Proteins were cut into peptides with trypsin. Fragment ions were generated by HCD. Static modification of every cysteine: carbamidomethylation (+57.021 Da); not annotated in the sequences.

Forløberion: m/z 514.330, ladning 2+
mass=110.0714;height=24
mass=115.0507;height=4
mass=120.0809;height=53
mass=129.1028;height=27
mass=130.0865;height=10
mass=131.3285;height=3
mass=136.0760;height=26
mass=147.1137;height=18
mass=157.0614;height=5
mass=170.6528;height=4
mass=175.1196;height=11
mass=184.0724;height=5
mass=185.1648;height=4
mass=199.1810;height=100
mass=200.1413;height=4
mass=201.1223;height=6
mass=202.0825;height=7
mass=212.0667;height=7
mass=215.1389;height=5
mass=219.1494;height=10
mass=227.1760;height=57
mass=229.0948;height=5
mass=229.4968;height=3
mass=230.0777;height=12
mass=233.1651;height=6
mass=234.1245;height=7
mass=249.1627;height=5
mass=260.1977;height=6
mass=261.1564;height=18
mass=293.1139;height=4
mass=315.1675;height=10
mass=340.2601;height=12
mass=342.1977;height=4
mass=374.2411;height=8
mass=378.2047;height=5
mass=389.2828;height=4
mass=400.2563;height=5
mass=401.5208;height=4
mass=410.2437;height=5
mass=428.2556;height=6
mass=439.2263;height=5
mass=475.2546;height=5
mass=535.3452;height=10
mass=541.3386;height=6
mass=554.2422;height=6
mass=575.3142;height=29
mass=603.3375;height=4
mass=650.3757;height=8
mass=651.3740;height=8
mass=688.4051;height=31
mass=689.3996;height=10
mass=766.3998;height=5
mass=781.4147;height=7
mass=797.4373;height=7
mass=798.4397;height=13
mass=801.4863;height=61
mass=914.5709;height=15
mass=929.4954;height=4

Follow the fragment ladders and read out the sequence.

Given a precursor m/z of 514.330 and a charge of 2+, the neutral mass equals 1026.645 Da.

y ions in order from the C-terminus, measured from water plus a proton (19.018):
y1 147.1137: +128.0959 = K
y2 261.1564: +114.0427 = N
y3 374.2411: +113.0847 = L/I
y5 575.3142: +201.0731 = a gap that fits N + S (order open)
y6 688.4051: +113.0909 = L/I
y7 801.4863: +113.0812 = L/I
y8 914.5709: +113.0846 = L/I
Difference between MH+ and the last y ion: 113.08 = L/I

b series read N-terminus first; origin at a proton (1.007):
b2 227.1760: +226.1687 = a mass that would fit L/I + L/I
b3 340.2601: +113.0841 = L/I

Partial sequence: LLLL<201.0731>LNK. Each L may be isoleucine.

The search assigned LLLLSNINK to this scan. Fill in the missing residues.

SN accounts for the 201.0731 gap (calc. 201.075).
The peptide's calculated mass is 1026.644 Da.

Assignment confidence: firm, 99%
Ions assigned:
m/z 199.1810: a2
m/z 801.4863: y7
m/z 227.1760: b2
m/z 688.4051: y6
m/z 575.3142: y5
m/z 129.1028: y1-H2O
m/z 261.1564: y2
m/z 147.1137: y1
m/z 914.5709: y8
m/z 340.2601: b3
m/z 130.0865: y1-NH3
m/z 315.1675: int(LSN)
m/z 374.2411: y3
m/z 202.0825: int(SN)
m/z 201.1223: int(LS)
m/z 184.0724: int(SN-H2O)